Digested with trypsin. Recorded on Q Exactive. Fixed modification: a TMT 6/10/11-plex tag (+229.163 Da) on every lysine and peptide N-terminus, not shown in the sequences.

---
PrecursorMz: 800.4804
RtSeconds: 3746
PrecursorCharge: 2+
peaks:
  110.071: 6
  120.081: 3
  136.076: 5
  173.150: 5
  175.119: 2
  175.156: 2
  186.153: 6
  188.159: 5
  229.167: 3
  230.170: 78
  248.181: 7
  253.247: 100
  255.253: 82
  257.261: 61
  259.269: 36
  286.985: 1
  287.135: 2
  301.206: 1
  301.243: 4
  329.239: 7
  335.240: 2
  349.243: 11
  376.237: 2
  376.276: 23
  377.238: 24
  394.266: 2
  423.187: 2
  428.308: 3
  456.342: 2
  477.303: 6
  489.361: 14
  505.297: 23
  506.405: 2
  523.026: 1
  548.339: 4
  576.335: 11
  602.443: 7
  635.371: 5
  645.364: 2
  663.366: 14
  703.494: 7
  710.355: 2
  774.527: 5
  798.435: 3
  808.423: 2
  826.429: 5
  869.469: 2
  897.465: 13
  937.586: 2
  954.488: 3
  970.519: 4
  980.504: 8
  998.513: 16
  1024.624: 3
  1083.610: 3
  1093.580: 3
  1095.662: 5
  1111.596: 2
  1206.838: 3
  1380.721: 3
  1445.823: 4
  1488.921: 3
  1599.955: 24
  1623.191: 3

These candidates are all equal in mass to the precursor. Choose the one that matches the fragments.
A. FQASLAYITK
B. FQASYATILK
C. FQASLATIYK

B
Matched b and y ions by option: 9 for A, 17 for B and 9 for C.

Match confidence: very high
What each peak is:
120.081,imm F
136.076,imm Y
230.170,cleaved tag
287.135,QAS internal
349.243,a1
376.276,y1
377.238,b1
423.187,SYAT internal
477.303,a2
489.361,y2
505.297,b2
548.339,y8^2+
576.335,b3
602.443,y3
635.371,a4
663.366,b4
703.494,y4
774.527,y5
798.435,a5
808.423,b5-18
826.429,b5
869.469,a6
897.465,b6
937.586,y6
970.519,a7
980.504,b7-18
998.513,b7
1024.624,y7
1083.610,a8
1093.580,b8-18
1095.662,y8
1111.596,b8
1599.955,p